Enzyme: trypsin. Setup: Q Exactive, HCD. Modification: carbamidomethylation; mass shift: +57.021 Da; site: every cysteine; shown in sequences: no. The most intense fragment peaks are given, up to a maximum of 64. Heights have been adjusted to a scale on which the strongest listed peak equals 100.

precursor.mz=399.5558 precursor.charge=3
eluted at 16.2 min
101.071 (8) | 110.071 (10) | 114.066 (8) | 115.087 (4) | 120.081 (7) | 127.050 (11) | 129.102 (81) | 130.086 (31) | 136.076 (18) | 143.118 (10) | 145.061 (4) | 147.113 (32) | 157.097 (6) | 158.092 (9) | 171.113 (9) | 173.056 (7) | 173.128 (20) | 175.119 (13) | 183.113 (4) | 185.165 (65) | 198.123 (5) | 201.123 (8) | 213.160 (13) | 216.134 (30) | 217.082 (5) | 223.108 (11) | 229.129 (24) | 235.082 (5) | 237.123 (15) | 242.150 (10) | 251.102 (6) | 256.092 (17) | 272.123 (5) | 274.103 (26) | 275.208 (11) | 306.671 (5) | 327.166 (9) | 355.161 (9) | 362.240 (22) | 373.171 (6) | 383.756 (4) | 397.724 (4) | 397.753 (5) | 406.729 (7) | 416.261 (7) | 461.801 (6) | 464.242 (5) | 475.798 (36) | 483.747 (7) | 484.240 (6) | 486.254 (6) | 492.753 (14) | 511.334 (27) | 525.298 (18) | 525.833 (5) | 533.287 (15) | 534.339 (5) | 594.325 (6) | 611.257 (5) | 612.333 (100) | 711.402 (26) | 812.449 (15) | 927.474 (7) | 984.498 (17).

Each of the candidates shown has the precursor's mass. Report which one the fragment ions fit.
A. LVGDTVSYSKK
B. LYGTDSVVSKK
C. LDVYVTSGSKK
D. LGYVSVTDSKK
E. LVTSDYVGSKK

A, i.e. LVGDTVSYSKK. Counting the matched b and y ions gives 15 for A, 3 for B, 3 for C, 4 for D and 6 for E.

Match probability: 99%
Marked peaks: y(1)-H2O = 129.102 | y(1)-NH3 = 130.086 | imm(Y) = 136.076 | int GD-CO = 145.061 | y(1) = 147.113 | int VG = 157.097 | int GD = 173.056 | int TV-CO = 173.128 | int TV-H2O = 183.113 | a(2) = 185.165 | int SK-H2O = 198.123 | int TV = 201.123 | b(2) = 213.160 | int SK = 216.134 | int DT = 217.082 | int SY-CO = 223.108 | int SY = 251.102 | int GDT-H2O = 256.092 | int VGD = 272.123 | int GDT = 274.103 | y(2) = 275.208 | y(5)^2+ = 306.671 | y(3) = 362.240 | int VGDT = 373.171 | y(7)-H2O^2+ = 397.724 | y(7)^2+ = 406.729 | y(8)^2+ = 464.242 | y(9)-H2O^2+ = 483.747 | y(9)-NH3^2+ = 484.240 | b(5) = 486.254 | y(9)^2+ = 492.753 | y(4) = 525.298 | y(10)-H2O^2+ = 533.287 | y(5)-H2O = 594.325 | y(5) = 612.333 | y(6) = 711.402 | y(7) = 812.449 | y(8) = 927.474 | y(9) = 984.498